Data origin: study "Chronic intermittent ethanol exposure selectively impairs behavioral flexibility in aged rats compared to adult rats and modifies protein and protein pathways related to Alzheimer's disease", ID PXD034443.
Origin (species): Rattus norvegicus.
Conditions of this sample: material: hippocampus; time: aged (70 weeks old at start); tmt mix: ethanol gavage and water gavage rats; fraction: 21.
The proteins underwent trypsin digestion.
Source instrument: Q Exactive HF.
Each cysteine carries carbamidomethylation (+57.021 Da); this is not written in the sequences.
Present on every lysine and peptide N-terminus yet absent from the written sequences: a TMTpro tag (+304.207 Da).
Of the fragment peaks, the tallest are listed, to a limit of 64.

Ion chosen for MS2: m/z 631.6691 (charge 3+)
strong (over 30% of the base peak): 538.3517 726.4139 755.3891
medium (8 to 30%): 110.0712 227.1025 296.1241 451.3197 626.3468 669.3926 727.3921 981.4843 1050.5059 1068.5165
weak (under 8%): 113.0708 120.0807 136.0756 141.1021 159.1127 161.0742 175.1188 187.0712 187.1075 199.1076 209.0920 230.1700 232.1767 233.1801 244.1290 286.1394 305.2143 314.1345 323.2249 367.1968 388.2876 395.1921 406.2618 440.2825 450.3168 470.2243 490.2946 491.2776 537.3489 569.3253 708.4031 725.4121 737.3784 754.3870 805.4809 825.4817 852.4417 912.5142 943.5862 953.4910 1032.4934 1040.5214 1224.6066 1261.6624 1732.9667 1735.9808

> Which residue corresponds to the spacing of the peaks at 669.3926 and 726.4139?
The two peaks differ by 57.0213; this matches glycine (G), residue mass 57.0215.

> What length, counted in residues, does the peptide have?
It contains 12 residues.

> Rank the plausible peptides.
TYGEPESVGMSK [very strong, 99%]

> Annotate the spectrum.
y1	451.3197
y2	538.3517
y3	669.3926
y4	726.4139
y5	825.4817
y6	912.5142
b1	406.2618
b2	569.3253
b3	626.3468
b4	755.3891
b5	852.4417
b6	981.4843
b7	1068.5165
b9	1224.6066
y4-H2O	708.4031
b4-H2O	737.3784
b7-H2O	1050.5059
a4	727.3921
a6	953.4910
a7	1040.5214
internal SV-CO	159.1127
internal GE	187.0712
internal SV	187.1075
internal EP-CO	199.1076
internal EP-H2O	209.0920
internal EP	227.1025
internal SVG	244.1290
internal PES-H2O	296.1241
internal PES	314.1345
internal PESVG	470.2243
imm Y	136.0756
intact tag	305.2143

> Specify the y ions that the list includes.
y1, y2, y3, y4, y5 and y6.

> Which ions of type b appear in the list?
b1, b2, b3, b4, b5, b6, b7 and b9.